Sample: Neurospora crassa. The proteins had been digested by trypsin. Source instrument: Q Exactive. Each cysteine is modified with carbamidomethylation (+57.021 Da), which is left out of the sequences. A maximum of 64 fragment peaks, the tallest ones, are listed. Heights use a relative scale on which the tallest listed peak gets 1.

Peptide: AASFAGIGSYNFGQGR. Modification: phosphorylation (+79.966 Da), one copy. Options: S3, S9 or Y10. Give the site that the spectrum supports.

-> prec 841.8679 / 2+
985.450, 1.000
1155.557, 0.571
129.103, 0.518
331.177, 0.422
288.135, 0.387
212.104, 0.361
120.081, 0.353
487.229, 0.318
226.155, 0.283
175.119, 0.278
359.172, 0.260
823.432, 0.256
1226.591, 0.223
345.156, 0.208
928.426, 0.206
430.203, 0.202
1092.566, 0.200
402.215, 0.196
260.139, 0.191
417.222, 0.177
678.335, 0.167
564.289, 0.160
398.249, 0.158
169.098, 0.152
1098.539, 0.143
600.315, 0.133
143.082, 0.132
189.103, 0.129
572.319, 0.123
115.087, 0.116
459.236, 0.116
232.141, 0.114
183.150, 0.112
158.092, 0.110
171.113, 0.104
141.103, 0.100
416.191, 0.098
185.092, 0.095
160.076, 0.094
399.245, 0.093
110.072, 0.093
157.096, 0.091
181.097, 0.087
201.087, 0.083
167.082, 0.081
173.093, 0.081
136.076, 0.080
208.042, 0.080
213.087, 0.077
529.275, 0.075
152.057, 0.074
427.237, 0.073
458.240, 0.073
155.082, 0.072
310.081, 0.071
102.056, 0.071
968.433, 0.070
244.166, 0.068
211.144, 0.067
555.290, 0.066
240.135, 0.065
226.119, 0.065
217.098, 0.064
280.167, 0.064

The modification is on S3: AAS[Phospho]FAGIGSYNFGQGR. The assignment to S3 agrees with y9 at 985.450, y11 at 1155.557 and y12 at 1226.591, while the assignment to S9 does not. S3, not Y10, is consistent with y9 at 985.450, y11 at 1155.557 and y12 at 1226.591.

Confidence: secure
Fragment matches: 115.087 = a2, 120.081 = immonium F, 136.076 = immonium Y, 143.082 = b2, 158.092 = y1-17, 171.113 = int(GI), 175.119 = y1, 212.104 = b3-98, 232.141 = y2, 310.081 = b3, 359.172 = b4-98, 417.222 = y4, 487.229 = b6-98, 564.289 = y5, 600.315 = b7-98, 678.335 = y6, 928.426 = y8, 968.433 = y9-17, 985.450 = y9, 1098.539 = y10, 1155.557 = y11, 1226.591 = y12